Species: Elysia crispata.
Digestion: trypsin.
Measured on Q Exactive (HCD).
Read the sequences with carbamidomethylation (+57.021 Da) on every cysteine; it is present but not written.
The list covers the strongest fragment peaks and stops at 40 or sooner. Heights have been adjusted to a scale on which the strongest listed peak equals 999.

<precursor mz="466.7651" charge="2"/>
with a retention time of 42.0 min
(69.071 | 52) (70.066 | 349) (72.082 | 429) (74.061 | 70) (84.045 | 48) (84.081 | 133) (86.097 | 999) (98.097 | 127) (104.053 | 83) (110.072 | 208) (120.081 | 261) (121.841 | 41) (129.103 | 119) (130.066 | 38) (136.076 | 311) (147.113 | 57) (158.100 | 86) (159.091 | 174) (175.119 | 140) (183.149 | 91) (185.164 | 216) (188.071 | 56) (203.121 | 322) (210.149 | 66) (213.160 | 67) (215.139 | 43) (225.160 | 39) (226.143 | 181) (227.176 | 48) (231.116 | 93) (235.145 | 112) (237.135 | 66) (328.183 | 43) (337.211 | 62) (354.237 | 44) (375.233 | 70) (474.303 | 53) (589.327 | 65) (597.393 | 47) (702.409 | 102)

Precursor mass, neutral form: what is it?
First m/z − 1.00728, then × 2: 931.516 Da.

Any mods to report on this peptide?
No.

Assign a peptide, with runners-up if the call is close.
MVLDVISR
Probability correct: 0.99

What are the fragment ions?
72.082 is imm. V | 86.097 is imm. L/I | 104.053 is imm. M | 175.119 is y1 | 185.164 is VL-CO internal | 203.121 is a2 | 213.160 is VL internal | 231.116 is b2 | 328.183 is VLD internal | 375.233 is y3 | 474.303 is y4 | 589.327 is y5 | 702.409 is y6

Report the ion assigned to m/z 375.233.
The peak at m/z 375.233 is assigned to y3, which represents the last 3 residues (ISR), charge 1+.

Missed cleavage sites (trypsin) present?
No, none.